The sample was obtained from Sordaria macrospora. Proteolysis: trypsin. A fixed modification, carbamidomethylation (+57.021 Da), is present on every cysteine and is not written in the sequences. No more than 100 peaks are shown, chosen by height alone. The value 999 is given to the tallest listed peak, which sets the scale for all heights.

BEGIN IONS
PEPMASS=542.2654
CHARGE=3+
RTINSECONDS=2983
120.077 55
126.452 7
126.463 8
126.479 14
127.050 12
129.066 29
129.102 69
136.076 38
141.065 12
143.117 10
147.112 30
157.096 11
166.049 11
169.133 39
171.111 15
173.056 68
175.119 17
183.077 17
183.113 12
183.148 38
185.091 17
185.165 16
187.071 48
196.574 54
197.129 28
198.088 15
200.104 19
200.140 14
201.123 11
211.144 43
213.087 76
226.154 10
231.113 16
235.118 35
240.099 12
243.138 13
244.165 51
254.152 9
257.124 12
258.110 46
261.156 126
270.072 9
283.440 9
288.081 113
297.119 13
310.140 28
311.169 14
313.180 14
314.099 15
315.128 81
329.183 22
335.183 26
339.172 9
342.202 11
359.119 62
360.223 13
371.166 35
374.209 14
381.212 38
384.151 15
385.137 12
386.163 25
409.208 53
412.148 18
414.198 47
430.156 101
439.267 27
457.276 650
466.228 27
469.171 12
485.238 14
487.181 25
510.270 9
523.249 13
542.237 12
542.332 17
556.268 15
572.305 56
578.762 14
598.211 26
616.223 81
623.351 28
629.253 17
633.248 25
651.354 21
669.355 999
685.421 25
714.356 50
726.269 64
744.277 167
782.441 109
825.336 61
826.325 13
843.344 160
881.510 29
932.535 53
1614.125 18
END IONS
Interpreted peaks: 129.066: internal AG | 129.102: y1-H2O+ | 147.112: y1+ | 157.096: internal VG | 169.133: internal PV-CO | 173.056: b2+ | 183.148: internal IP-CO | 185.091: internal PD-CO | 187.071: internal DA | 197.129: internal PV | 200.104: internal AAG | 211.144: internal IP | 213.087: internal PD | 240.099: internal EQ-H2O | 258.110: internal EQ | 261.156: y3+ | 270.072: b3-H2O+ | 288.081: b3+ | 297.119: internal GEQ-H2O | 310.140: internal PDP | 311.169: internal PVGG | 315.128: internal GEQ | 335.183: y7++ | 359.119: b4+ | 360.223: y4+ | 409.208: internal PDPV | 412.148: b5-H2O+ | 414.198: internal GEQV | 430.156: b5+ | 457.276: y5+ | 466.228: internal PDPVG | 469.171: b6-H2O+ | 487.181: b6+ | 523.249: internal PDPVGG | 572.305: y6+ | 598.211: b7-H2O+ | 616.223: b7+ | 651.354: y7-H2O+ | 669.355: y7+ | 726.269: b8-H2O+ | 744.277: b8+ | 782.441: y8+ | 825.336: b9-H2O+ | 826.325: b9-NH3+ | 843.344: b9+ | 881.510: y9+
Peptide: DGDAAGEQVIPDPVGGK (confidence 99%)
Modified residues: none
Chemical formula: C68H109N19O27
Mass error: +0.2 ppm
Intensity explained: 79%
Backbone bonds with an ion: 14 of 16
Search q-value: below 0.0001
Protein: Glutathione S-transferase omega-like 2 (SMACR_01776, A0A8S9A670)
Location: 176-192
Organism: Sordaria macrospora
Precursor neutral mass: 1623.774 Da